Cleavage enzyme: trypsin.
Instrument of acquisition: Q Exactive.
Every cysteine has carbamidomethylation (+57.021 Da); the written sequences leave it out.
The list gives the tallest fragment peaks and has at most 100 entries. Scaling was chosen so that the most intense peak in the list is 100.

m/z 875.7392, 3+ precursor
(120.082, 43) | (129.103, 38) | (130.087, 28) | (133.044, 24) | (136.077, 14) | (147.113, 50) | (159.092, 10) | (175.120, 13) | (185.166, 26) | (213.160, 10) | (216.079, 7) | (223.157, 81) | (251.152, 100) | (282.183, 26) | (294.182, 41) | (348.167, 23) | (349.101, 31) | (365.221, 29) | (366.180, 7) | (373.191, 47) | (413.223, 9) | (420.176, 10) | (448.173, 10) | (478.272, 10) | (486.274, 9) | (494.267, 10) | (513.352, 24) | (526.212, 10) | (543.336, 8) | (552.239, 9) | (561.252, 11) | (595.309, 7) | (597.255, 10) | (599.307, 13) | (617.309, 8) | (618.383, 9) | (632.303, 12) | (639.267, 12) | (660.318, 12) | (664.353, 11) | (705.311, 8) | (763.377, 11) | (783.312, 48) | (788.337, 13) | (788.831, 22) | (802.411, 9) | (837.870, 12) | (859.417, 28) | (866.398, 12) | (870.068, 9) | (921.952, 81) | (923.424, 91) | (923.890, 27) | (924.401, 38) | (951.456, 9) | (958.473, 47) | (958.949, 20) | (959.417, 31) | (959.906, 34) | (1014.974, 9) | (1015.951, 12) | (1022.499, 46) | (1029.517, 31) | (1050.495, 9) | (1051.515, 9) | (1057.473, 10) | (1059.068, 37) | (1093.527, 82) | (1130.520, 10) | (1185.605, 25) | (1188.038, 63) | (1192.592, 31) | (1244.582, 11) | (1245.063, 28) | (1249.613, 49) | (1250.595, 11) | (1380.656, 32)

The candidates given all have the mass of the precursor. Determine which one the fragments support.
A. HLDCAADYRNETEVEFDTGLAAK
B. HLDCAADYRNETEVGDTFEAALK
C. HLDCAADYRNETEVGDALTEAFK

C, i.e. HLDCAADYRNETEVGDALTEAFK. A count of matched b and y ions gives 14 for A, 15 for B and 21 for C.

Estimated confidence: 99%
Annotated peaks: 120.082 [Imm-F]; 129.103 [y1-18]; 130.087 [y1-17]; 133.044 [Imm-C(cam)]; 136.077 [Imm-Y]; 147.113 [y1]; 223.157 [a2]; 251.152 [b2]; 294.182 [y2]; 348.167 [b3-18]; 365.221 [y3]; 366.180 [b3]; 494.267 [y4]; 526.212 [b4]; 595.309 [y5]; 597.255 [b5]; 632.303 [y12-17^2]; 783.312 [b7]; 788.337 [b13^2]; 837.870 [b14^2]; 870.068 [precursor-17^3]; 921.952 [y16^2]; 923.890 [b16^2]; 959.417 [b17^2]; 1014.974 [y18^2]; 1015.951 [b18^2]; 1050.495 [y19^2]; 1057.473 [b19-18^2]; 1130.520 [y20^2]; 1188.038 [y21^2]; 1244.582 [y22^2]